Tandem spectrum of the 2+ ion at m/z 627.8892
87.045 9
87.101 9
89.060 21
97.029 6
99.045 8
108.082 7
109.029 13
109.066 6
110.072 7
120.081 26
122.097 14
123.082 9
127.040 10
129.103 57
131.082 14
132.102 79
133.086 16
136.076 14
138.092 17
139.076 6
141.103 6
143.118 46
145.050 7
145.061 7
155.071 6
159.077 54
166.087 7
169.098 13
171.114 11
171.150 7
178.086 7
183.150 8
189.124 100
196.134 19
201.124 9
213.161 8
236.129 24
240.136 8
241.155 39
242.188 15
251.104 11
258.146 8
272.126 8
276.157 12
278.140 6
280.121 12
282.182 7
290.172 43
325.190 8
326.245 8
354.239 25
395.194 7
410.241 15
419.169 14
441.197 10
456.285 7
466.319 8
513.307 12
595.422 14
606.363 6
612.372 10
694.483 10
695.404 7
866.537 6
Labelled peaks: y1 +L 132.10, y2 +G 189.12, y3 +T 290.17, b2 +[+27.9949]-VI 241.16, b3 +L 354.24, b5 +KI 595.42, b6 +V 694.48, b8 +DG 866.54, y2-H2O 171.11, a2 213.16, a3 326.25, int(GVT-H2O) 240.14, int(GVT) 258.15, int(VDG) 272.13, int(KIVD) 456.29
Possible peptides:
1. [+27.9949]-VILKIVDGVTGL | probable, 85%
Modifications: formylation on the N-terminus; Chemical formula: C58H103N13O17; Calculated monoisotopic mass: 1253.7595 Da; Matched intensity: 37%; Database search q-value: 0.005; Organism: Nitrospira moscoviensis; Precursor neutral mass: 1253.764 Da

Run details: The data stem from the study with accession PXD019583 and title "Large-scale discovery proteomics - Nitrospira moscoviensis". The sample originates from Nitrospira moscoviensis. Experimental condition: strain: M-1; genome: NZ_CP011801.1; material: cells; medium: NOB mineral salts medium with nitrite; setting: membrane bioreactor, steady state; extract: membrane protein fraction (DDM solubilised). Proteolysis was carried out with chymotrypsin. Tandem mass spectra were obtained on Q Exactive.